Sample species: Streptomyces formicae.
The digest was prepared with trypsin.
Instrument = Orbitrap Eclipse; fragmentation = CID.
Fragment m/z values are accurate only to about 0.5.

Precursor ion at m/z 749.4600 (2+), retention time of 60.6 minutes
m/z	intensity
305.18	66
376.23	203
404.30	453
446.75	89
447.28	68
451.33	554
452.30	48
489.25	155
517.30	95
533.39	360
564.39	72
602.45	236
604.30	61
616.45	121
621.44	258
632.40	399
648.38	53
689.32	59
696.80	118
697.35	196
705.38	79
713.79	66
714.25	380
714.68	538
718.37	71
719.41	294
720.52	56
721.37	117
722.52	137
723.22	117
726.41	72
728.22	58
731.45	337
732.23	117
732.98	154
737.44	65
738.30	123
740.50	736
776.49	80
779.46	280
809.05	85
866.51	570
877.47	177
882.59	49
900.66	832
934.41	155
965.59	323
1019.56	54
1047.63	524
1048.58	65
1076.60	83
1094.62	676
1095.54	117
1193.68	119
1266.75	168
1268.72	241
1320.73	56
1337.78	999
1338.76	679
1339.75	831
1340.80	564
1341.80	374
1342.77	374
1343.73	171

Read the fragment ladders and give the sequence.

The neutral mass calculated from the precursor m/z 749.4600 and charge 2+ is 1496.905 Da.

Here is the y series, read from the C-terminus and starting from water plus a proton (19.018):
y1 451.33: +432.31 = K(+304.21)
y2 564.39: +113.06 = L/I
y3 621.44: +57.05 = G
y4 722.52: +101.08 = T
y5 779.46: +56.94 = G
y6 866.51: +87.05 = S
y7 965.59: +99.08 = V
y8 1094.62: +129.03 = E
Step from the final y ion to the whole peptide (MH+): 403.29 = V with the terminal +304.21

Starting from a proton (1.007), the b series reads from the N-terminus:
b1 404.30: +403.29 = V with the terminal +304.21
b2 533.39: +129.09 = E
b3 632.40: +99.01 = V
b4 719.41: +87.01 = S
b5 776.49: +57.08 = G
b6 877.47: +100.98 = T
b7 934.41: +56.94 = G
b8 1047.63: +113.22 = L/I
Last b ion to whole peptide (MH+, less water): 432.27 = K(+304.21)

The match is [TMTpro]-VEVSGTGIK[TMTpro] (calculated mass 1496.906 Da). The masses do not tell L from I, so that choice is not read from the ladders.

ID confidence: confident, 99%
Labelled peaks:
- a1, 376.23
- b1, 404.30
- y1, 451.33
- y1 isotope, 452.30
- b2, 533.39
- y2, 564.39
- y3, 621.44
- b3, 632.40
- y4-NH3, 705.38
- b4, 719.41
- b4 isotope, 720.52
- y4, 722.52
- p-H2O++, 740.50
- b5, 776.49
- y5, 779.46
- y6, 866.51
- b6, 877.47
- b7, 934.41
- y7, 965.59
- a8, 1019.56
- b8, 1047.63
- b8 isotope, 1048.58
- y8-H2O, 1076.60
- y8, 1094.62
- y8 isotope, 1095.54